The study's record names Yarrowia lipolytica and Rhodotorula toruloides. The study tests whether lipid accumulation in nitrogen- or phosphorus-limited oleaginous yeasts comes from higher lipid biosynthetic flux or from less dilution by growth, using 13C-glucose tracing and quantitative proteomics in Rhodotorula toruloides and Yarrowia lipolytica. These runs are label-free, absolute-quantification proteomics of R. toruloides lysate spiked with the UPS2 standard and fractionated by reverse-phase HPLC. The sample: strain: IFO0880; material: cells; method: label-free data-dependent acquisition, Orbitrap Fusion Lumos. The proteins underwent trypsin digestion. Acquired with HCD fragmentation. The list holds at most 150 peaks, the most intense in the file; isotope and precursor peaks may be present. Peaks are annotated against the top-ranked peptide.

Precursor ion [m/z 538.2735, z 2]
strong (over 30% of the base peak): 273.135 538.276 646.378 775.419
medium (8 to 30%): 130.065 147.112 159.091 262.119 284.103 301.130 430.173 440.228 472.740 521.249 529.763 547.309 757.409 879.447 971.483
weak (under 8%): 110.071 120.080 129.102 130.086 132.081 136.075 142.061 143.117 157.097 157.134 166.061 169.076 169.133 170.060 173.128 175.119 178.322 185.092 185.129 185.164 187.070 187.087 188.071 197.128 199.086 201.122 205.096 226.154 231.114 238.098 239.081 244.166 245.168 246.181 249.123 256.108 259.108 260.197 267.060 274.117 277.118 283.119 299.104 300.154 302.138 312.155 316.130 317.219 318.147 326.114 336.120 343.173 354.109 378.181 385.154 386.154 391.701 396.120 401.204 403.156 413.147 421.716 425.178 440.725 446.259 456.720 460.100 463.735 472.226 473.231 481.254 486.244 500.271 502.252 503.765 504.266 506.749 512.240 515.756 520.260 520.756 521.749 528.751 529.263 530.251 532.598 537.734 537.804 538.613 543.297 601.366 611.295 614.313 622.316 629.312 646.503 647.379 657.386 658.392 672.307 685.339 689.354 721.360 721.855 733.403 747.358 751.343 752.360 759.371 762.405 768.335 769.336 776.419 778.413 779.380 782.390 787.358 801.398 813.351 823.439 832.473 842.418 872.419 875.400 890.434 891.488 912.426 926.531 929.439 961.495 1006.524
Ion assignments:
147.112  y1 +K
246.181  y2 +V
317.219  y3 +A
446.259  y4 +E
547.309  y5 +T
646.378  y6 +V
775.419  y7 +E
961.495  y8 +W
481.254  y8^2+
301.130  b2 +NW
430.173  b3 +E
929.439  b8
129.102  y1-H2O
130.086  y1-NH3
757.409  y7-H2O
472.740  y8-NH3^2+
283.119  b2-H2O
284.103  b2-NH3
413.147  b3-NH3
273.135  a2
529.763  p-NH3^2+
538.276  p^2+
173.128  int(VT-CO)
201.122  int(VT)
300.154  int(EAV)
316.130  int(WE)
401.204  int(VTEA)
159.091  Imm-W
647.379  y6 iso1
776.419  y7 iso1
Top hit: NWEVTEAVK
Estimated probability: 0.99
Modifications: none
Calculated monoisotopic mass: 1074.5346 Da
Error: -2.0 ppm
Matched intensity: 57%
Observed mass: 1074.532 Da
Stretches of unproven order: none